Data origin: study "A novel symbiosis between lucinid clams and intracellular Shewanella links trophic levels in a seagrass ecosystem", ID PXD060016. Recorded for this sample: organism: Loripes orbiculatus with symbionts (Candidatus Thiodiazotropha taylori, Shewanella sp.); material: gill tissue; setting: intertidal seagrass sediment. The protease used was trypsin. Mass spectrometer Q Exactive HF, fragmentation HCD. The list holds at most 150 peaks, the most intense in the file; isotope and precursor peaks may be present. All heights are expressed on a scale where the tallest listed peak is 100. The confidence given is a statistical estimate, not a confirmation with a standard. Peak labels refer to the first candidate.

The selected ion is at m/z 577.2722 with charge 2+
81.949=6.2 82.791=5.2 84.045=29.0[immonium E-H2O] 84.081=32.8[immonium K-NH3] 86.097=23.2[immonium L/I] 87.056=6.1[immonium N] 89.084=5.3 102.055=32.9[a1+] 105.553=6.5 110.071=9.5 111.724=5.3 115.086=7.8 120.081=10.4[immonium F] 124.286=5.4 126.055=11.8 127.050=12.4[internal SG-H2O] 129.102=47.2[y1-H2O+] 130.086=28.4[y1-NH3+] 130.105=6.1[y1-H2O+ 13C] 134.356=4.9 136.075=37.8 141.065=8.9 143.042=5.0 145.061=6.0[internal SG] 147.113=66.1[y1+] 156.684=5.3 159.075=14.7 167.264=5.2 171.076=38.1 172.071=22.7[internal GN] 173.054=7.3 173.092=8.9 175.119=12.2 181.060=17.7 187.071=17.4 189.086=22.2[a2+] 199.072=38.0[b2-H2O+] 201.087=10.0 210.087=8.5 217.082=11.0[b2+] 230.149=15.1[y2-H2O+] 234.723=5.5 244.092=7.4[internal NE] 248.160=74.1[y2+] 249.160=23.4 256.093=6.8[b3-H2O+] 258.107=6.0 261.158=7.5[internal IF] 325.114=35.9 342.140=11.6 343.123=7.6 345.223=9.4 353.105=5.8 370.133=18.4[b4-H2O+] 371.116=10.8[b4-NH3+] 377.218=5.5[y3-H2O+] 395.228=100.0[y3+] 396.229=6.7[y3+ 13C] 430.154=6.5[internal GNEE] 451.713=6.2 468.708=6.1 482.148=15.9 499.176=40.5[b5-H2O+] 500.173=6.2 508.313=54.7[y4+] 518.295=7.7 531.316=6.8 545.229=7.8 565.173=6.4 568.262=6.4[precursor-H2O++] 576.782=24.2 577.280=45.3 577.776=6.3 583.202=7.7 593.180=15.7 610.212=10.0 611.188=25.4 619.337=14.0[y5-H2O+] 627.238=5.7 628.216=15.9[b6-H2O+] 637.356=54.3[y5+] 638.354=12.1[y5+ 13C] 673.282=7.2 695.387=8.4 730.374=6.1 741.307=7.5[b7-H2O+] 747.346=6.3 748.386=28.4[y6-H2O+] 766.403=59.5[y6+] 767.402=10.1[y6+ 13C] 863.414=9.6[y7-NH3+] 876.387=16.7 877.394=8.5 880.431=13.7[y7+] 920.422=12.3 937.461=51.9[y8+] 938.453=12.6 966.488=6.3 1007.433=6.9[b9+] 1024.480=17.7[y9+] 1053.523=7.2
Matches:
1) ESGNEEIFTK: firm, 99%
Calculated monoisotopic mass: 1152.5299 Da
Precursor mass error: -0.0 ppm
Backbone bonds with an ion: 9 of 9
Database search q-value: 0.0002
Observed mass: 1152.530 Da
Residues whose order the peaks leave open: none